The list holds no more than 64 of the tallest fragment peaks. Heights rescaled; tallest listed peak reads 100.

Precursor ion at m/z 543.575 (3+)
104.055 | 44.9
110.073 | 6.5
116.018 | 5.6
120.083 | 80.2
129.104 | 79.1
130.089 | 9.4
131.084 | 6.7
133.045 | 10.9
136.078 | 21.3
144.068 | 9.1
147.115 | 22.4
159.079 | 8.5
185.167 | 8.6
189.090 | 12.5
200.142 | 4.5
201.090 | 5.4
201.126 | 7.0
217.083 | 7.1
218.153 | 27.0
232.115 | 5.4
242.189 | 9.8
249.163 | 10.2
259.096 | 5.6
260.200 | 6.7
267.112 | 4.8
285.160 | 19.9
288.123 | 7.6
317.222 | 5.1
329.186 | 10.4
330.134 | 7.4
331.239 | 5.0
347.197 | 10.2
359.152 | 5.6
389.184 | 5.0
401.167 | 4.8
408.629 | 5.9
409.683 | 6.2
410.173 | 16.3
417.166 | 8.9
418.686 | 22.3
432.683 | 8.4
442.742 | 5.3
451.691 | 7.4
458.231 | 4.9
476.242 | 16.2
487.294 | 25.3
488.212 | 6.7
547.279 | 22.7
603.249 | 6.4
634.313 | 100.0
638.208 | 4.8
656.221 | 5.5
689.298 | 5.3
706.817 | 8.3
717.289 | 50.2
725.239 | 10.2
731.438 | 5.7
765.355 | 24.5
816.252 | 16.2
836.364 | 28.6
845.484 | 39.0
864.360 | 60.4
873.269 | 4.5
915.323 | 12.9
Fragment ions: 147.12 is y(1), 218.15 is y(2), 347.20 is y(3), 476.24 is y(4), 547.28 is y(5), 634.31 is y(6), 765.36 is y(7), 706.82 is y(12)++, 217.08 is b(2), 488.21 is b(4), 603.25 is b(5), 717.29 is b(6), 359.15 is b(6)++, 864.36 is b(7), 432.68 is b(7)++, 129.10 is y(1)-H2O, 130.09 is y(1)-NH3, 200.14 is y(2)-H2O, 201.13 is y(2)-NH3, 329.19 is y(3)-H2O, 458.23 is y(4)-H2O, 189.09 is a(2), 689.30 is a(6), 836.36 is a(7), 131.08 is int SA-CO, 159.08 is int SA, 201.09 is int AE, 259.10 is int EE, 288.12 is int SAE, 330.13 is int AEE, 417.17 is int SAEE, 104.06 is Imm-M, 120.08 is Imm-F
Suggested sequence: DTDRDNFMSAEEAK
ID confidence: confident
PTMs: none
Elemental formula: C65H101N19O28S
Bonds covered: 11 of 13
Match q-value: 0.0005
Protein: ATP-dependent Clp protease proteolytic subunit (clpP, A0A2R7ZYR3)
Neutral mass: 1627.703 Da
Stretches of unproven order: D1-T2, D3-R4

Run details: The peptides result from digestion with trypsin. Instrument and fragmentation method: Q Exactive HF-X, HCD.